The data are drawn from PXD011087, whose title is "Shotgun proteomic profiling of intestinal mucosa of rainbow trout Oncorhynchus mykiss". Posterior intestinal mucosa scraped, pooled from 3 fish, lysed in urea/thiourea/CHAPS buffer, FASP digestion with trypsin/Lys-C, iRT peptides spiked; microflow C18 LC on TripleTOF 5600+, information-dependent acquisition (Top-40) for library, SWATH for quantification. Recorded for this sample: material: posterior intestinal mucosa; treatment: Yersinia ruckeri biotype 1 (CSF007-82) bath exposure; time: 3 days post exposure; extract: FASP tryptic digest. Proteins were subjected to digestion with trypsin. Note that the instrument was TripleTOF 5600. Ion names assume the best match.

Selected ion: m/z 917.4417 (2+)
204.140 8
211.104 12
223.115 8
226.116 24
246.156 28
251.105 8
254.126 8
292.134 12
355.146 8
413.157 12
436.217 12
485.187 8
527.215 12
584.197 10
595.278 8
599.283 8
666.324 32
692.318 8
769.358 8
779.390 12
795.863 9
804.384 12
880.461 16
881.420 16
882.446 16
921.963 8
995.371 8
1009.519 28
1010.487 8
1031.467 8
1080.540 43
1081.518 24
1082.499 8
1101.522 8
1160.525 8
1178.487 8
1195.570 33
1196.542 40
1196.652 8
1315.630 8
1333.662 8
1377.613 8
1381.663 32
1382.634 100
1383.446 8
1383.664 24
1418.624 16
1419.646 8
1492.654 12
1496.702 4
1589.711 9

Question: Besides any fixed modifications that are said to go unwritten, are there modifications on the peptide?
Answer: No, none to report.

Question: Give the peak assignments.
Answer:
246.16	y2+ +AR
666.32	y5+ +YQE
880.46	y7+ +TL
1009.52	y8+ +E
1080.54	y9+ +A
1195.57	y10+ +D
1381.66	y11+ +W
1589.71	y13-NH3+
436.22	b4-NH3+

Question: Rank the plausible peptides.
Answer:
  LNPQWDAETLYQEAR (confidence 99%)

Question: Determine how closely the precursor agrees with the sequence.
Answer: Error -0.3 ppm vs. calculated m/z 917.4419.

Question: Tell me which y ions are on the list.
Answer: y2, y5, y7, y8, y9, y10 and y11.

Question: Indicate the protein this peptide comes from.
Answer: Myeloid-specific peroxidase (LOC110509901, A0A8C7V2M0), residues 468 to 482; the same sequence is also encoded elsewhere (other genes: 1).